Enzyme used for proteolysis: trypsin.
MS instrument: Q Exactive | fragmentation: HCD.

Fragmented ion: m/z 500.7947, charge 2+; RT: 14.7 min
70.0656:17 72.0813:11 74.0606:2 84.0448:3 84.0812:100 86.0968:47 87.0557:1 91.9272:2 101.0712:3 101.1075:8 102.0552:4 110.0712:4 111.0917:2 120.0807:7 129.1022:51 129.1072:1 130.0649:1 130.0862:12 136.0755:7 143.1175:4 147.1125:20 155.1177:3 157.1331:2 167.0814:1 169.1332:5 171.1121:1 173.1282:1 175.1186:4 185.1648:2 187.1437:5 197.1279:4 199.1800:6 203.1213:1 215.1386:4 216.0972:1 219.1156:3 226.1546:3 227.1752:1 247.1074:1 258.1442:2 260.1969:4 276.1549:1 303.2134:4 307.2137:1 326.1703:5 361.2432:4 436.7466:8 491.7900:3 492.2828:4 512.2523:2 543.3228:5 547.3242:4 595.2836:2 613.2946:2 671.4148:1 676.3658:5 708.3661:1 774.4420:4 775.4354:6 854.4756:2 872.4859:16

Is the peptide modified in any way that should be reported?
No, nothing to report.

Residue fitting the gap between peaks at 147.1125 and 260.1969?
The gap amounts to 113.0844; the matching residue is leucine or isoleucine (L/I) at residue mass 113.0841.

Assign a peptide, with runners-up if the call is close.
#1 KPVEWTLK [very high]

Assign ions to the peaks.
Imm-P at 70.07 | Imm-V at 72.08 | Imm-T at 74.06 | Imm-E-H2O at 84.04 | Imm-K-NH3 at 84.08 | Imm-L/I at 86.10 | a1 at 101.11 | Imm-E at 102.06 | y1-H2O at 129.10 | y1-NH3 at 130.09 | y1 at 147.11 | b2 at 226.15 | y2 at 260.20 | b3-H2O at 307.21 | int(PVE) at 326.17 | y3 at 361.24 | y7++ at 436.75 | precursor-H2O++ at 491.79 | precursor-NH3++ at 492.28 | int(PVEW) at 512.25 | y4 at 547.32 | int(PVEWT) at 613.29 | y5 at 676.37 | y6 at 775.44 | b7 at 854.48 | y7 at 872.49

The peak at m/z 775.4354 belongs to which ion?
That peak, m/z 775.4354, is y6: the last 6 residues (VEWTLK), charge 1+.

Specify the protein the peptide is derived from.
Iron-sulfur cluster-binding protein (Cthe_1269, A3DEX2, Acetivibrio thermocellus), residues 318 to 325.